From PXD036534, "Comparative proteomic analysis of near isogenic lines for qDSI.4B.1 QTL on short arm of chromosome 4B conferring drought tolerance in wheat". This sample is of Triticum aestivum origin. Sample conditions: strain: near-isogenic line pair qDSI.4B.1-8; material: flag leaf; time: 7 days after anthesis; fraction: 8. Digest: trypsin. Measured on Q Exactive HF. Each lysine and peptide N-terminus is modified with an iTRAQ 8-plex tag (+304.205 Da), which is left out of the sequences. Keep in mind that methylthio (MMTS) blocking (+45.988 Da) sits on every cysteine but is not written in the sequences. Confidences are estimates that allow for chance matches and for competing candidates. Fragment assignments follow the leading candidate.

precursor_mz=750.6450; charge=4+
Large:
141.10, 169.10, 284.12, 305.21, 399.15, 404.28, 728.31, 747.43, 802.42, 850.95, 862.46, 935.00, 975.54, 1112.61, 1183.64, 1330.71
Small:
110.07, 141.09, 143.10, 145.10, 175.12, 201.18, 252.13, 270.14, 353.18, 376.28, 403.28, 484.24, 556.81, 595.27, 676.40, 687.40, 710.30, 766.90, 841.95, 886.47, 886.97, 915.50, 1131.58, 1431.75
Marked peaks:
175.12 y1 +R
676.40 y6
747.43 y7 +A
862.46 y8 +D
975.54 y9 +L
1112.61 y10 +H
556.81 y10++
1183.64 y11 +A
1330.71 y12 +F
1431.75 y13 +T
766.90 y14++ +T
850.95 y16++ +PA
886.47 y17++ +A
935.00 y18++ +P
404.28 b1 +V
687.40 b4 +PAD
802.42 b5 +D
915.50 b6 +L
1131.58 b8 +TD
841.95 y16-H2O++
376.28 a1
141.10 internal PA-CO
169.10 internal PA
252.13 internal PAT-H2O
270.14 internal PAT
284.12 internal PAD
399.15 internal PADD
110.07 imm. H
305.21 intact tag
886.97 y17++ isotope
Putative peptide: VPADDLTDPAPATTFAHLDATTVLSR, 0.99
Elemental formula: C125[13C]7H211N34[15N]O44
Calculated monoisotopic mass: 2998.5554 Da
Precursor mass error: -1.5 ppm
Matched intensity: 90%
Cleavages seen: 17 of 25
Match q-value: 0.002
Precursor neutral mass: 2998.551 Da